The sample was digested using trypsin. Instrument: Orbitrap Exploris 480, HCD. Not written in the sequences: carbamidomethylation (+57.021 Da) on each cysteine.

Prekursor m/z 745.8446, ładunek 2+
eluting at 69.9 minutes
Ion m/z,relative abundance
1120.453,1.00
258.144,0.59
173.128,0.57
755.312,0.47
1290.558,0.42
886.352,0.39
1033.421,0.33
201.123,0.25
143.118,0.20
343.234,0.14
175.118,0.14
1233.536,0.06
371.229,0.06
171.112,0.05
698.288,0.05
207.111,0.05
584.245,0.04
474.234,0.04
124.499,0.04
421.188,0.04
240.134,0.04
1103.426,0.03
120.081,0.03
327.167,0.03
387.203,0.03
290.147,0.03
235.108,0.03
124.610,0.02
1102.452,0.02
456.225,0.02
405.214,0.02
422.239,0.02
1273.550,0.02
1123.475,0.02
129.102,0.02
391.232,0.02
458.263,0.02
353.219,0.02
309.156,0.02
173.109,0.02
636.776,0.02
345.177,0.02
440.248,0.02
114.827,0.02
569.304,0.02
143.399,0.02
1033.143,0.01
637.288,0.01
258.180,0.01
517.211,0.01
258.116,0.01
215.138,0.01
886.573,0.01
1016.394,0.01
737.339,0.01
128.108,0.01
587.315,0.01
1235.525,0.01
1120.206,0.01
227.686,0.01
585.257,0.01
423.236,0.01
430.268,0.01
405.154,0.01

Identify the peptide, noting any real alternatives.
SIGISFMGNYMDR, 99%

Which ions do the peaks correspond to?
1120.45 [y9]; 258.14 [b3]; 173.13 [a2]; 755.31 [y6]; 1290.56 [y11]; 886.35 [y7]; 1033.42 [y8]; 201.12 [b2]; 143.12 [int. IG-CO]; 343.23 [a4]; 175.12 [y1]; 1233.54 [y10]; 371.23 [b4]; 171.11 [int. IG]; 698.29 [y5]; 207.11 [int. SF-CO]; 584.25 [y4]; 421.19 [y3]; 240.13 [b3-H2O]; 1103.43 [y9-NH3]; 120.08 [imm(F)]; 290.15 [y2]; 235.11 [int. SF]; 1102.45 [y9-H2O]; 405.21 [int. GISF]; 458.26 [b5]; 353.22 [b4-H2O]; 636.78 [y11-H2O 2+]; 440.25 [b5-H2O]; 517.21 [y8 2+]; 1016.39 [y8-NH3]; 587.32 [b6-H2O]; 430.27 [a5]

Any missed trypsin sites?
Missed cleavages: none.

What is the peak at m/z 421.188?
m/z 421.188: y3, the last 3 residues (MDR), charge 1+.

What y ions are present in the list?
y1, y2, y3, y4, y5, y6, y7, y8, y9, y10 and y11.

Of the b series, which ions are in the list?
b2, b3, b4 and b5.